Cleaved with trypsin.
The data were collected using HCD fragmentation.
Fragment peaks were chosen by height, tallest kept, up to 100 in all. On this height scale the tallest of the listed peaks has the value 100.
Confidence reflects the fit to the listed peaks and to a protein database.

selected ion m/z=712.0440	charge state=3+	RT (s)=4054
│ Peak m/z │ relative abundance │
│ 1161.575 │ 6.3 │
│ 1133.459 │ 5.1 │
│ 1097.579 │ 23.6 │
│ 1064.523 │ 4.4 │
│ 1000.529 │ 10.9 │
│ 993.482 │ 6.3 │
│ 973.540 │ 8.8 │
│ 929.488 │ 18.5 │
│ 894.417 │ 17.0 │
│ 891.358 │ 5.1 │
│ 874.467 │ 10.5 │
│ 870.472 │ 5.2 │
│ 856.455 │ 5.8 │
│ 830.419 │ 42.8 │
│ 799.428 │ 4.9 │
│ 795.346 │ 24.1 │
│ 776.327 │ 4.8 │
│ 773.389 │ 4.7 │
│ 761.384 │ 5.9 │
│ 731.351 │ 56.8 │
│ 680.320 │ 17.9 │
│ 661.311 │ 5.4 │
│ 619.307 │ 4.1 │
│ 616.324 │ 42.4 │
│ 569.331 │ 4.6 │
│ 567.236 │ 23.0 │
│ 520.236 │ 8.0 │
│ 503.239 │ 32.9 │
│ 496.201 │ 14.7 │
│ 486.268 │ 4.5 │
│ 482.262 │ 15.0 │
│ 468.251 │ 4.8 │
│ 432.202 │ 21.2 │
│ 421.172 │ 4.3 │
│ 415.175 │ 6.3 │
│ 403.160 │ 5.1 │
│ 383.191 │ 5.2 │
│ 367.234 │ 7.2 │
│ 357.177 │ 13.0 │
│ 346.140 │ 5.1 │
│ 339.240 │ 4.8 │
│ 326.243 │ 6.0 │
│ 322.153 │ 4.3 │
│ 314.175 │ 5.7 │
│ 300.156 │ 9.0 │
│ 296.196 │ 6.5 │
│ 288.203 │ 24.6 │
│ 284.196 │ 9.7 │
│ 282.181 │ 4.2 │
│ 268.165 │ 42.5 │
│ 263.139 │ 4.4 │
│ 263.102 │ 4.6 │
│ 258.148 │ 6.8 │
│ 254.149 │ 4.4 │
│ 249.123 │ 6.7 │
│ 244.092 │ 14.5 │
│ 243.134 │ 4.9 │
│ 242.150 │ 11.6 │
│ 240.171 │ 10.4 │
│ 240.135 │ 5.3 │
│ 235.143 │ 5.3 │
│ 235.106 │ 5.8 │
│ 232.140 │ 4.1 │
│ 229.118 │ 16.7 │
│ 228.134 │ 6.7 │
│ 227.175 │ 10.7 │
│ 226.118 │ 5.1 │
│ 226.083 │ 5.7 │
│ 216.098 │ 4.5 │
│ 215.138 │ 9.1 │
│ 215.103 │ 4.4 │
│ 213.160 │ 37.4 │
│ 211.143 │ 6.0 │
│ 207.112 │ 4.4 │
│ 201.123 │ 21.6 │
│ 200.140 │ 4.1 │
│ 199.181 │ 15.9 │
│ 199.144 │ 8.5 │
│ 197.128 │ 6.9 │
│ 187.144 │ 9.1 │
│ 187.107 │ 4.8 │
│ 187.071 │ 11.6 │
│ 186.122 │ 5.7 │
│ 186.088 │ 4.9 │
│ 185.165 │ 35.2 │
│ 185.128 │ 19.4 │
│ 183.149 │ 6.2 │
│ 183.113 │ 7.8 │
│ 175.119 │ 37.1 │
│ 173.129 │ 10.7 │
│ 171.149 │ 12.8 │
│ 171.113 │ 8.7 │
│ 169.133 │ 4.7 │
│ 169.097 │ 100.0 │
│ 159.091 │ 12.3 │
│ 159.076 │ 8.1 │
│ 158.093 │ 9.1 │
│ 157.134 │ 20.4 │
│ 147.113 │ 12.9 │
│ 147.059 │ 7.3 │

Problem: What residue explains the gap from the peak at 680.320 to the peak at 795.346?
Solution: The residue matching the gap of 115.026 is aspartate (D), residue mass 115.027.

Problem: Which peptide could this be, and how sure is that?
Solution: VLLQDFTGVPAVVDLAC(pam)M(ox)R - high

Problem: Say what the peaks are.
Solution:
175.119: y1
322.153: y2
496.201: y3
567.236: y4
680.320: y5
795.346: y6
894.417: y7
993.482: y8
1064.523: y9
1161.575: y10
213.160: b2
326.243: b3
569.331: b5
874.467: b8
973.540: b9
158.093: y1-NH3
432.202: y3-CH4SO
503.239: y4-CH4SO
616.324: y5-CH4SO
731.351: y6-CH4SO
830.419: y7-CH4SO
929.488: y8-CH4SO
1000.529: y9-CH4SO
1097.579: y10-CH4SO
799.428: b7-H2O
856.455: b8-H2O
185.165: a2
254.149: int. GVP
268.165: int. VPA
300.156: int. DLA
357.177: int. LQD
367.234: int. VPAV
421.172: int. DFTG
482.262: int. PAVVD

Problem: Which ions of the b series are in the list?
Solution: b2, b3, b5, b8 and b9.

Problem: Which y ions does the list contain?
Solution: y1, y2, y3, y4, y5, y6, y7, y8, y9 and y10.

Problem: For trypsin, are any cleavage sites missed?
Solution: Zero missed sites.

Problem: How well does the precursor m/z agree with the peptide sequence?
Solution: By calculation the m/z is 712.0394, which means an error of +6.5 ppm.